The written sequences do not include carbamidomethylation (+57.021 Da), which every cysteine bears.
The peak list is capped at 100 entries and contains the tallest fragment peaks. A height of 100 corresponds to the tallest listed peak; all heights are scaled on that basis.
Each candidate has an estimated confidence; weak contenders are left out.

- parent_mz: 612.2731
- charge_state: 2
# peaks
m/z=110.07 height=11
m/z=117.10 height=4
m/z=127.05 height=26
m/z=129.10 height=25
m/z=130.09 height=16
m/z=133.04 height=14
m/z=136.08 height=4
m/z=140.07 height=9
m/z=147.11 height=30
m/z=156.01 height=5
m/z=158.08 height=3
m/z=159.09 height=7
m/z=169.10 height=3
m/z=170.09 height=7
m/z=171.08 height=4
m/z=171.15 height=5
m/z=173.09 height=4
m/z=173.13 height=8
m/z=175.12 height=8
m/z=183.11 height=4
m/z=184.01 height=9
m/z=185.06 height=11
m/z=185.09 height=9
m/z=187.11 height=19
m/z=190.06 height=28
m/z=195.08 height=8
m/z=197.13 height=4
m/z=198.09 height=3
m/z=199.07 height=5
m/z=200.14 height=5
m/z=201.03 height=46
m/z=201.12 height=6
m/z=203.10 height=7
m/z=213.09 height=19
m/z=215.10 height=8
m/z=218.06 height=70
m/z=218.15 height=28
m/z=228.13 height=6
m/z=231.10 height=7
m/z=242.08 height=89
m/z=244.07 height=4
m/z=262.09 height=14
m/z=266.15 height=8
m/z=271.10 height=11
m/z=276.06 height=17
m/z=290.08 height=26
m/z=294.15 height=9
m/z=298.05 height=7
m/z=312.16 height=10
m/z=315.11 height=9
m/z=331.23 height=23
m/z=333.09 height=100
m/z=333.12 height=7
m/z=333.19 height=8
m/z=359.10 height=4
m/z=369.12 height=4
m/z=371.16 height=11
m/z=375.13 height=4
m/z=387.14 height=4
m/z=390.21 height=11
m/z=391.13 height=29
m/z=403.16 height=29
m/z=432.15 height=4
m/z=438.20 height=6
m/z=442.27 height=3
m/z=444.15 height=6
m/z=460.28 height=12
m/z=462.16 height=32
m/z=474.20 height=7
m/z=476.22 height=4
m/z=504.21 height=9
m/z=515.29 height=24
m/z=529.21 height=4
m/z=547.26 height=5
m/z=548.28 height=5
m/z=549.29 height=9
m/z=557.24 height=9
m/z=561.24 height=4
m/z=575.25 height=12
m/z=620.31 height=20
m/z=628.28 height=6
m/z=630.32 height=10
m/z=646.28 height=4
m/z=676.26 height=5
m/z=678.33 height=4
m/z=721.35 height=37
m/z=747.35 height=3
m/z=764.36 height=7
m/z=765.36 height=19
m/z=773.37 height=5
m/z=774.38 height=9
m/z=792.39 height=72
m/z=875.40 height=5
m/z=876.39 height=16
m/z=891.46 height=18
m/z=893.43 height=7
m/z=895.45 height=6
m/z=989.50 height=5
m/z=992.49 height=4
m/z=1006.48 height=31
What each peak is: 147.11: y1; 218.15: y2; 331.23: y3; 460.28: y4; 620.31: y5; 721.35: y6; 792.39: y7; 891.46: y8; 1006.48: y9; 218.06: b2; 333.09: b3; 432.15: b4; 129.10: y1-H2O; 130.09: y1-NH3; 200.14: y2-H2O; 201.12: y2-NH3; 442.27: y4-H2O; 774.38: y7-H2O; 575.25: y10-NH3++; 190.06: a2; 315.11: internal-ATC-H2O; 333.12: internal-ATC; 375.13: internal-CDV; 391.13: internal-TCE; 403.16: internal-CEI; 462.16: internal-ATCE; 474.20: internal-CEIA; 504.21: internal-TCEI; 133.04: imm(C(cam))
Ranking:
1. GCDVATCEIAK | 0.99
Modified residues: only the fixed ones
Molecular formula: C48H82N14O19S2
Theoretical neutral mass: 1222.5322 Da
Matched intensity: 50%
Backbone bonds with an ion: 9 of 10
Neutral mass: 1222.532 Da
Residues whose order the peaks leave open: G1-C2

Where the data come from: The study covers Spodoptera frugiperda and Trichoplusia ni. The proteins were cleaved with trypsin. Fragment peaks have been charge-reduced to 1+ wherever their charge could be determined.